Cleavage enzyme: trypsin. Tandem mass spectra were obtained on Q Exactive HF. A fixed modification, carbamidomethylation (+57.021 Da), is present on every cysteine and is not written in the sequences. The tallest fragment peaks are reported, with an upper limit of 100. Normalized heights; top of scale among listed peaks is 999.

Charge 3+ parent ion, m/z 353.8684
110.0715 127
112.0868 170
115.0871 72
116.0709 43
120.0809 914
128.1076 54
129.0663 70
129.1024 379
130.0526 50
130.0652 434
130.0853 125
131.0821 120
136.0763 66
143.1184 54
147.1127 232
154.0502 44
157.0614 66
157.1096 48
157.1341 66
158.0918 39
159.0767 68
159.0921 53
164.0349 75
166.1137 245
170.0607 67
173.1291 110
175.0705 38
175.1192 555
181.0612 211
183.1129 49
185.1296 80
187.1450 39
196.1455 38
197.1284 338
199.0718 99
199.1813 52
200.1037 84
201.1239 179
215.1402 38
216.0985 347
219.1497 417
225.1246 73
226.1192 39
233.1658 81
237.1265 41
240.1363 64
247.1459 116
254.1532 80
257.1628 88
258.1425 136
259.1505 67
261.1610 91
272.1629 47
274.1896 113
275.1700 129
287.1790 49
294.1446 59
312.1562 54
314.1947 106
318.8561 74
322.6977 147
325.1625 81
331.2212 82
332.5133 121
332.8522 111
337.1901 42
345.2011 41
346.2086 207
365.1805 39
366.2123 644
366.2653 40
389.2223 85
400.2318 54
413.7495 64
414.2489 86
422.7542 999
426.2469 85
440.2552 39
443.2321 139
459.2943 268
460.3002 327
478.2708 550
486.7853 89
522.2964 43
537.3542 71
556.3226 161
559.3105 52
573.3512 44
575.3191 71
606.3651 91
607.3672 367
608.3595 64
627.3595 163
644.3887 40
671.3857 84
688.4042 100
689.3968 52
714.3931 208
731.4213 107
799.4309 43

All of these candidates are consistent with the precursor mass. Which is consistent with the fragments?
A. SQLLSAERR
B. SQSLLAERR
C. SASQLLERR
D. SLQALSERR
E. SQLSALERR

It's E: SQLSALERR.

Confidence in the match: 0.99
Fragment ions: {"R-NH3 immonium": 112.0868, "y1-H2O": 157.1096, "y1-NH3": 158.0918, "y2++": 166.1137, "y1": 175.1192, "b2-NH3": 199.0718, "b2": 216.0985, "int LSA-H2O": 254.1532, "int LSA": 272.1629, "y4++": 287.1790, "b3-NH3": 312.1562, "y2-NH3": 314.1947, "y5++": 322.6977, "y2": 331.2212, "y6++": 366.2123, "y7-H2O++": 413.7495, "y7++": 422.7542, "y3-NH3": 443.2321, "y8-NH3++": 478.2708, "y8++": 486.7853, "y4-NH3": 556.3226, "y4": 573.3512, "y5-NH3": 627.3595, "y5": 644.3887, "y6-NH3": 714.3931, "y6": 731.4213}